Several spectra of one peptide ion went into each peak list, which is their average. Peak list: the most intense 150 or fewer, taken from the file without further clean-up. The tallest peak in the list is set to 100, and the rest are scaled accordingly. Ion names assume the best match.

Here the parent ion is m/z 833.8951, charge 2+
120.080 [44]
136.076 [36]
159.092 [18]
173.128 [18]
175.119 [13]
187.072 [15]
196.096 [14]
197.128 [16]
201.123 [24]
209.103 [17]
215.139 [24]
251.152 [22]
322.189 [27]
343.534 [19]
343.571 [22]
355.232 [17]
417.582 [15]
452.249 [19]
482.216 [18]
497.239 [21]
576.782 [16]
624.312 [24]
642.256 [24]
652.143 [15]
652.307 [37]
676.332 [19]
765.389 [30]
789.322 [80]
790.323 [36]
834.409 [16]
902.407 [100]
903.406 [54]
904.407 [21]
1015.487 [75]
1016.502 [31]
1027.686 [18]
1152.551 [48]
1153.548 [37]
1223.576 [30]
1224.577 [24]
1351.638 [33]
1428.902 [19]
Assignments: y1 +R (175.12); y2 +F (322.19); y3 +C(cam) (482.22); y4 +C(cam) (642.26); y5 +F (789.32); y6 +I (902.41); y7 +L (1015.49); y8 +H (1152.55); y8++ (576.78); y9 +A (1223.58); y11 +GA (1351.64); y11++ (676.33); b7 (652.31); b8 +L (765.39); b6-H2O (497.24); a7 (624.31); int SI-CO (173.13); int SI (201.12); int AH (209.10); int HL (251.15); immonium F (120.08); y5 isotope (790.32); y6 isotope (903.41); y6 2nd isotope (904.41); y7 isotope (1016.50); y8 isotope (1153.55); y9 isotope (1224.58)
Candidate peptides:
  DSIGAAHLIFC(cam)C(cam)FR (prob. 99%)
Chemical formula: C73H111N21O20S2 | Species: Homo sapiens

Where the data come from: The biological material was derived from Homo sapiens. The data were collected using HCD fragmentation.